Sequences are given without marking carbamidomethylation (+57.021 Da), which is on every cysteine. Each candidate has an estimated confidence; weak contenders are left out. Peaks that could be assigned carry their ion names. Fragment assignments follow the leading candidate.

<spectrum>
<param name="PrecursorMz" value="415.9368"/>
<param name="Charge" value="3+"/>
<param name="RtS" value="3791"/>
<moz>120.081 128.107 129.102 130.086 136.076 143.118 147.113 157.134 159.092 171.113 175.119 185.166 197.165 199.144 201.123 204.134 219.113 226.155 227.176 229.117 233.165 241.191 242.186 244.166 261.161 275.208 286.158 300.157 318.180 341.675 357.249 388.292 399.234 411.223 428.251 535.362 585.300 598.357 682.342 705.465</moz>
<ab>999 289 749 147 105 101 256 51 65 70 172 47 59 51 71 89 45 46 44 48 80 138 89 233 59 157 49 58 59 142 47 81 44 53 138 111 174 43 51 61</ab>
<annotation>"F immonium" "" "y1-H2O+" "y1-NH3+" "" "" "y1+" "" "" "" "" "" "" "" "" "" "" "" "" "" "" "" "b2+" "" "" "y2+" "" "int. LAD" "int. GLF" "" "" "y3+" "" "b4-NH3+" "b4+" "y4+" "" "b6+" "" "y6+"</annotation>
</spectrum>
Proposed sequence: KLADIGLFLKK
How sure: very high, 99%
Runners-up: none in contention
Chemical formula: C60H104N14O14 | Theoretical neutral mass: 1244.7856 Da | Precursor error: +2.3 ppm | Explained intensity: 56% | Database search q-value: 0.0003 | Source protein: ATP-dependent 6-phosphofructokinase (pfk, Q73RM4) | Protein's organism: Treponema denticola | Order not fixed by the main ion series: K1-L2, A3-D4

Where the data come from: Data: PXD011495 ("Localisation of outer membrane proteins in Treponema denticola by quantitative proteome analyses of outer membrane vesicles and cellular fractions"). The sample analysed here came from Treponema denticola ATCC 35405. SDS-PAGE for 6 min, in-gel trypsin digestion, Orbitrap (Q Exactive) LC-MS/MS, label-free quantification with MaxQuant. Sample conditions: strain: ATCC 35405. Enzyme used for proteolysis: trypsin. Acquired on Q Exactive with HCD.